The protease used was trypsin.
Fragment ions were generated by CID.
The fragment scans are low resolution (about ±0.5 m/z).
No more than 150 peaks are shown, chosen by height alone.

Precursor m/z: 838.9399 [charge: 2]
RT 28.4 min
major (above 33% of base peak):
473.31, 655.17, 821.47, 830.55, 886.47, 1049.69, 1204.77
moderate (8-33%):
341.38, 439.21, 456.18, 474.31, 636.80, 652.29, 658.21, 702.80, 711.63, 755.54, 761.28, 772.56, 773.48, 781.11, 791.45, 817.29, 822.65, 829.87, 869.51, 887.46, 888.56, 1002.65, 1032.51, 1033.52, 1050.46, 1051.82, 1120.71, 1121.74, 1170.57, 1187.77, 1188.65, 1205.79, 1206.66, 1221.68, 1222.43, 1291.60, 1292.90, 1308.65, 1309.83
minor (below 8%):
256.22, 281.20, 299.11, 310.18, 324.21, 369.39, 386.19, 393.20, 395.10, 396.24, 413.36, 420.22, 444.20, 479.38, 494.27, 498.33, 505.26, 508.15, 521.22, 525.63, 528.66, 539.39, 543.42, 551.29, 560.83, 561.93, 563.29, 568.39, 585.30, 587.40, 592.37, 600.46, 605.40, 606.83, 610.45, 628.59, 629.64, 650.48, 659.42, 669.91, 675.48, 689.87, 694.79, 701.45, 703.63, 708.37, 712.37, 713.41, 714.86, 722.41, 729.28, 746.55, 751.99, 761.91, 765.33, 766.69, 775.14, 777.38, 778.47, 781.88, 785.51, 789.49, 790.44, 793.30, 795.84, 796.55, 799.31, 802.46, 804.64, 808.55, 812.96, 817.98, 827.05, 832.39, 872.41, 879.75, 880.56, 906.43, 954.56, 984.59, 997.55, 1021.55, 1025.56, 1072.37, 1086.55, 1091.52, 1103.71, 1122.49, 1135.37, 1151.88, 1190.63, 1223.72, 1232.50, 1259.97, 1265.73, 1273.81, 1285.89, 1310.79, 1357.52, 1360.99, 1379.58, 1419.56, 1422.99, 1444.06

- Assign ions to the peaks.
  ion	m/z
y4	473.31
y5	658.21
y6	772.56
y7	886.47
y8	1049.69
y9	1120.71
y10	1221.68
y11	1308.65
y11^2+	655.17
y12^2+	711.63
y13^2+	761.28
b3	256.22
b4	369.39
b8	791.45
b11	1204.77
y6-NH3	755.54
y7-NH3	869.51
y8-NH3	1032.51
y11-NH3	1291.60
b6-H2O	539.39
b7-H2O	610.45
b10-NH3	1002.65
b11-NH3	1187.77
a4	341.38
b5 or y4-NH3	456.18
parent-H2O^2+	829.87
y4 iso1	474.31
y9 iso1	1121.74
b11-NH3 iso1	1188.65
b11 iso1	1205.79

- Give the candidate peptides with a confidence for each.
  VGVLSTAYNNK[+57.0215]PNSR - 90%